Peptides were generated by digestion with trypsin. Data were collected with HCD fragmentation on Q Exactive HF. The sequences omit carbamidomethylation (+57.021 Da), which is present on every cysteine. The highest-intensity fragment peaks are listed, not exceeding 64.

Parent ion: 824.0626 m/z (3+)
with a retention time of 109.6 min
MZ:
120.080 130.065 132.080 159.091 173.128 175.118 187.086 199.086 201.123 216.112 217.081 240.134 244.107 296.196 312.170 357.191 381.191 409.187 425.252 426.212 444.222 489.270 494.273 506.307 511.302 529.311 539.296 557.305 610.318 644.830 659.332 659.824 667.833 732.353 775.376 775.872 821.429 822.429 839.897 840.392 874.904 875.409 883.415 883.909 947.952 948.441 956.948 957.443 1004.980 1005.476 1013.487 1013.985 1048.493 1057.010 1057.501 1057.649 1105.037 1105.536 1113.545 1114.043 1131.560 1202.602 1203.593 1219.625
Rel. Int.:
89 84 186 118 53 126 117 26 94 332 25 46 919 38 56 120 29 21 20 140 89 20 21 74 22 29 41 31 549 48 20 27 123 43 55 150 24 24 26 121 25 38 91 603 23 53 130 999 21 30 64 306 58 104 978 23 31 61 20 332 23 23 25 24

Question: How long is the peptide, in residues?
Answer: The peptide has 21 residues.

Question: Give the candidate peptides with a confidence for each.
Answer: GWLSLFSESEN[Deamidated]AGNRWEFLAR
P(correct): 0.98
Alternative assignments: nothing close

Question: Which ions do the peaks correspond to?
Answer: 120.080 immonium F, 159.091 immonium W, 173.128 int(LS-CO), 175.118 y1+, 201.123 int(LS), 216.112 a2+, 217.081 int(SE), 244.107 b2+, 357.191 b3+, 426.212 b4-H2O+, 444.222 b4+, 489.270 y7++, 506.307 y4+, 529.311 a5+, 539.296 b5-H2O+, 557.305 b5+, 610.318 y10++, 667.833 y11++, 732.353 y12++, 775.872 y13++, 821.429 y6+, 822.429 y6+ iso1, 840.392 y14++, 874.904 y15-H2O++, 875.409 y15-H2O++ iso1, 883.909 y15++, 948.441 y16-H2O++, 957.443 y16++, 1004.980 y17-H2O++, 1005.476 y17-NH3++, 1013.985 y17++, 1048.493 y18-H2O++, 1057.501 y18++, 1105.037 y19-H2O++, 1105.536 y19-NH3++, 1114.043 y19++, 1131.560 y9-NH3+, 1202.602 y10-NH3+, 1219.625 y10+

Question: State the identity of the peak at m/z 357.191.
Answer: The peak at m/z 357.191 is the ion b3+, which here means the first 3 residues (GWL), charge 1+.

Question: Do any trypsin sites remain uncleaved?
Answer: The count is 1, after R15.